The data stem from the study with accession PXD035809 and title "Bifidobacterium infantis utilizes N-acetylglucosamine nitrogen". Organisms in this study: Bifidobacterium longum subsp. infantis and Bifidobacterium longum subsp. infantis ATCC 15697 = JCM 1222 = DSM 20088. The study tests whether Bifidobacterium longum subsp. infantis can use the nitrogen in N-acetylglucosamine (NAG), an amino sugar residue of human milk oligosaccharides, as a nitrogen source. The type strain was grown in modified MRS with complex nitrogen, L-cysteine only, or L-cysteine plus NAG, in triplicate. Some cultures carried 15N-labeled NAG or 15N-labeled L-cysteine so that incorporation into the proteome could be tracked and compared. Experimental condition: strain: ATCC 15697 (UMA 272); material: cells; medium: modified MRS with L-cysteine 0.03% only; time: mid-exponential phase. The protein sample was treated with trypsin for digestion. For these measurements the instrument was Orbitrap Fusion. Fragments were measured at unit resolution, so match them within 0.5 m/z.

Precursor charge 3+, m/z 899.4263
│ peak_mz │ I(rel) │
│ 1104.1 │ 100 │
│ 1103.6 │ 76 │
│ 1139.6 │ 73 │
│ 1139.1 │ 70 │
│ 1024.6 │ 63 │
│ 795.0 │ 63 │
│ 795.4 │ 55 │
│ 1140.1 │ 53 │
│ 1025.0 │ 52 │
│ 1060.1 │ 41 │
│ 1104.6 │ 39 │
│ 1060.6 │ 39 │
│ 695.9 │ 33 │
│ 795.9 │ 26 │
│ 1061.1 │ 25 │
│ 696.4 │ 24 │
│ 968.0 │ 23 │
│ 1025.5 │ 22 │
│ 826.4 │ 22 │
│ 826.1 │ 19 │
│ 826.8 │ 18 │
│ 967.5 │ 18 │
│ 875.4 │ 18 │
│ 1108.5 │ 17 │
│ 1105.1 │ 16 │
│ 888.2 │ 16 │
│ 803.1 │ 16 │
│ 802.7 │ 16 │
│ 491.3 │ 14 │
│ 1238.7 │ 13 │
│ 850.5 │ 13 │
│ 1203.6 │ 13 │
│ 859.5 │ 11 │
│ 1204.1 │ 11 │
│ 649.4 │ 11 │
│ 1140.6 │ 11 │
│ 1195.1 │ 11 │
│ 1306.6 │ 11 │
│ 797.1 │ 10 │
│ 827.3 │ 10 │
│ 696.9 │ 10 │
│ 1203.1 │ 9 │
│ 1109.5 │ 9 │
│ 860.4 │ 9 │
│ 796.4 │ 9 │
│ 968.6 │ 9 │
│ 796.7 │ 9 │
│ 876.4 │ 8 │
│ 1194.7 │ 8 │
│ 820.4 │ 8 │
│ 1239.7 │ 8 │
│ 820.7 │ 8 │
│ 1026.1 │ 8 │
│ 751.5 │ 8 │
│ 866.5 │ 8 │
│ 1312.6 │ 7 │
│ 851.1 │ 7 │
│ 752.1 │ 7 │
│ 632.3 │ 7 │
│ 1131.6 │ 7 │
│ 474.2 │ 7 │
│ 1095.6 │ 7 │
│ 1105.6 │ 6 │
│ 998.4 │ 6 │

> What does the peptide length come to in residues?
Peptide length = 25 residues.

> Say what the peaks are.
- y6, 751.5
- y7 +D, 866.5
- y12^2+, 695.9
- y14^2+ +PT, 795.0
- y15^2+ +E, 859.5
- y17^2+ +ES, 968.0
- y18^2+ +N, 1024.6
- y19^2+ +A, 1060.1
- y20^2+ +S, 1103.6
- y21^2+ +A, 1139.1
- y22^2+ +Q, 1203.1
- y22^3+, 802.7
- y23^2+ +A, 1238.7
- y23^3+, 826.4
- b5, 491.3
- b7 +SA, 649.4
- b11, 1108.5
- b13 +PT, 1306.6
- b5-NH3, 474.2
- b7-NH3, 632.3
- b9-NH3, 875.4
- b9-NH3 isotope, 876.4
- b11 isotope, 1109.5

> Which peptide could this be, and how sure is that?
GYAQASANESEPTPADIKDFQDTLK [near certain, 99%]

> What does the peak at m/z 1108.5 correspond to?
Assignment for m/z 1108.5: b11, i.e. the first 11 residues (GYAQASANESE), charge 1+.

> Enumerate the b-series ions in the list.
b5, b7, b11 and b13.

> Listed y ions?
y6, y7, y12, y14, y15, y17, y18, y19, y20, y21, y22 and y23.